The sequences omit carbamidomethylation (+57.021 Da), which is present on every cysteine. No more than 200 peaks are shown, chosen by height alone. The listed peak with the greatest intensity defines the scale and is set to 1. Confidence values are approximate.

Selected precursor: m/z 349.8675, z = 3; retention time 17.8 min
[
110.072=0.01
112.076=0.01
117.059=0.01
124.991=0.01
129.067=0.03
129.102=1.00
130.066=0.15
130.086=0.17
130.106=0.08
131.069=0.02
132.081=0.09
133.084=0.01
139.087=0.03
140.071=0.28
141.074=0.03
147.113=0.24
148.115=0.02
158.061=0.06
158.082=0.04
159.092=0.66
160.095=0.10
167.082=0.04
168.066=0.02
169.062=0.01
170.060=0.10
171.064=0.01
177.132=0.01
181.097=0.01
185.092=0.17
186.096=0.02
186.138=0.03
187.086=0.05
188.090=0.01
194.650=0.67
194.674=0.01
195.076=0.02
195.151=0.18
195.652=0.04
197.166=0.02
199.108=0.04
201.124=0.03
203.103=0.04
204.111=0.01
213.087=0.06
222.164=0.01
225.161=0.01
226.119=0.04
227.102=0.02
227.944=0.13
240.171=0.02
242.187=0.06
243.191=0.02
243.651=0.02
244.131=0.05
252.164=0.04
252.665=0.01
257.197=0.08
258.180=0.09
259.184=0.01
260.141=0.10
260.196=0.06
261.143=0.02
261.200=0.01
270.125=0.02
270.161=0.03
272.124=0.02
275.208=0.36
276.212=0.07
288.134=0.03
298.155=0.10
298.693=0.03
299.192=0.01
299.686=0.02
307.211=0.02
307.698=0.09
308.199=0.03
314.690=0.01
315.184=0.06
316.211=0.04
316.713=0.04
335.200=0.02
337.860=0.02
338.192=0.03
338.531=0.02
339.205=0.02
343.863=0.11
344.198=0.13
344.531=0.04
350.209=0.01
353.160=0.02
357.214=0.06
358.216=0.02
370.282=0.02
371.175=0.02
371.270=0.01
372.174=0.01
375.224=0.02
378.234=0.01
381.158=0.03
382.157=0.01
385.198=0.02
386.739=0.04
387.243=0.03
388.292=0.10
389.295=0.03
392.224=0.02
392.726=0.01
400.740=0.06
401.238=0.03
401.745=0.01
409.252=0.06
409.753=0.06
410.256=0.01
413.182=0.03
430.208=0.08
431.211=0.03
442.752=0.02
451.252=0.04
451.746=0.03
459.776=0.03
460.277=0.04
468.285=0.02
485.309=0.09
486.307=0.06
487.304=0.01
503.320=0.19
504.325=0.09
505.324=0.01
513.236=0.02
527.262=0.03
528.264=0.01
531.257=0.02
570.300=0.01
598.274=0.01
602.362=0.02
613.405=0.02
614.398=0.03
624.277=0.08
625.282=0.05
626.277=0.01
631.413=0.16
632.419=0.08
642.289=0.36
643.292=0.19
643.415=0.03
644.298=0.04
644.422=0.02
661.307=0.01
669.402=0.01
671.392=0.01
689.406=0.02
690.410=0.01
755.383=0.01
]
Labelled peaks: 129.10 (y1-H2O); 194.65 (y3++); 159.09 (imm W); 275.21 (y2); 642.29 (b5-H2O); 147.11 (y1); 643.29 (b5-H2O 13C); 503.32 (y4); 195.15 (y3++ 13C); 130.09 (y1-NH3); 631.41 (y5); 344.20 (parent-H2O+++ 13C); 343.86 (parent-H2O+++); 388.29 (y3); 260.14 (int. TW-CO); 160.10 (imm W 13C); 485.31 (y4-H2O); 258.18 (y2-NH3); 307.70 (y5-NH3++); 504.33 (y4 13C); 430.21 (int. WKD); 130.11 (y1-H2O 13C); 632.42 (y5 13C); 257.20 (y2-H2O); 276.21 (y2 13C); 315.18 (int. WK); 213.09 (b2-H2O); 409.25 (y6++); 409.75 (y6++ 13C); 357.21 (int. KDL); 242.19 (int. LK); 400.74 (y6-NH3++); 244.13 (int. KD); 644.30 (b5-H2O 13C2); 203.10 (a2); 316.21 (y5++); 195.65 (y3++ 13C2); 344.53 (parent-H2O+++ 13C2); 252.16 (y4++); 308.20 (y5-NH3++ 13C); 401.24 (y6-NH3++ 13C); 288.13 (int. TW); 186.14 (y3-NH3++); 459.78 (y7++); 389.30 (y3 13C); 431.21 (int. WKD 13C); 527.26 (b4-H2O); 243.65 (y4-NH3++); 531.26 (int. TWKD); 261.14 (int. TW-CO 13C); 613.41 (y5-H2O); 148.12 (y1 13C); 243.19 (int. LK 13C); 270.13 (int. TW-H2O); 370.28 (y3-H2O); 358.22 (int. KDL 13C); 410.26 (y6++ 13C2); 259.18 (y2-NH3 13C); 252.67 (y4++ 13C); 505.32 (y4 13C2); 371.27 (y3-NH3); 528.26 (b4-H2O 13C)
ID: ETWKDLKK (prob. 99%)
Mods: none
Mass error: +4.4 ppm
Explained intensity: 70%
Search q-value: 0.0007
Stretches of unproven order: none

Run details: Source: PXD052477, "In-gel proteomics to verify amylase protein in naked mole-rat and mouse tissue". Species in the dataset: Mus musculus and Heterocephalus glaber. The study asks how naked mole-rat hearts handle glycogen under anoxia and whether amylase protein is present in naked mole-rat and mouse organs. Heart, liver and brain homogenates from both species were separated by SDS-PAGE, and bands in the expected amylase size ranges were excised and analysed by proteomics to verify amylase. The sample: extract: in-gel tryptic digest. Digestion enzyme: trypsin. Instrument and fragmentation method: Orbitrap Exploris 480, HCD.